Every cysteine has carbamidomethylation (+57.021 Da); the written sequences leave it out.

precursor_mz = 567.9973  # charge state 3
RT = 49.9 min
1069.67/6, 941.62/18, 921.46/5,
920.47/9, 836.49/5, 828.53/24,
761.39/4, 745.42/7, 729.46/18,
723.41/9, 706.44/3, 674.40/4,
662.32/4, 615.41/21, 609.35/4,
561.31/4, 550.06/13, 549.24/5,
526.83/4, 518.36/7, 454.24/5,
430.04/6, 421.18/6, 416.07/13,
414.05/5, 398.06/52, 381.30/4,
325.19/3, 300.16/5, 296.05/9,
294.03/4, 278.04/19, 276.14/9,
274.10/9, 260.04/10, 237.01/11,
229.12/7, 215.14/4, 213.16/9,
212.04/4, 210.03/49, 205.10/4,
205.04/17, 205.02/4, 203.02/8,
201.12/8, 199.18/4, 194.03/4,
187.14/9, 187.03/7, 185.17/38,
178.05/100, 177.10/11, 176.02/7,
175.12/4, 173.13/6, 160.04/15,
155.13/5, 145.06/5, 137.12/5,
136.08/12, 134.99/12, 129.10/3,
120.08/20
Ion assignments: 155.13 -> y1 +K(+8), 381.30 -> y3 +LL, 518.36 -> y4 +H, 615.41 -> y5 +P, 729.46 -> y6 +N, 828.53 -> y7 +V, 941.62 -> y8 +I, 1069.67 -> y9 +Q, 745.42 -> y13++, 213.16 -> b2 +VL, 761.39 -> b7, 526.83 -> y9-NH3++, 185.17 -> a2, 274.10 -> SGE internal, 421.18 -> SGEF internal, 120.08 -> immonium F
Peptide: VLSGEFQIVNPHLLK(+8) - 0.99
Mods: a heavy SILAC label on K15; Formula: C73[13C]6H128N18[15N]2O21; Theoretical neutral mass: 1700.9705 Da; Precursor error: -0.2 ppm; Explained intensity: 27%; Bonds covered: 9 of 14; Taxon: Homo sapiens; Neutral mass: 1700.970 Da; Residues the ladder does not order: V1-L2, S3-F6

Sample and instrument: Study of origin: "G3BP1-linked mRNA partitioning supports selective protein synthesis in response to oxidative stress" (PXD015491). The sample comes from Homo sapiens. The study asks how the stress granule nucleator G3BP1 partitions mRNAs and proteins under arsenite-induced oxidative stress in prostate cancer PC-3 cells. For proteomics, APEX proximity labelling compared heavy SILAC cells expressing APEX-G3BP1 with light SILAC cells expressing empty APEX vector, with or without arsenite. Biotinylated proteins were pulled down with streptavidin and the light and heavy samples were mixed per run. Experimental condition: strain: PC-3; material: cells; extract: streptavidin pull-down of APEX-biotinylated proteins; silac mix: light empty-vector APEX control and heavy APEX-G3BP1. The sample was digested using trypsin. The peptide ions were fragmented by HCD; the mass spectrometer was Orbitrap Fusion Lumos.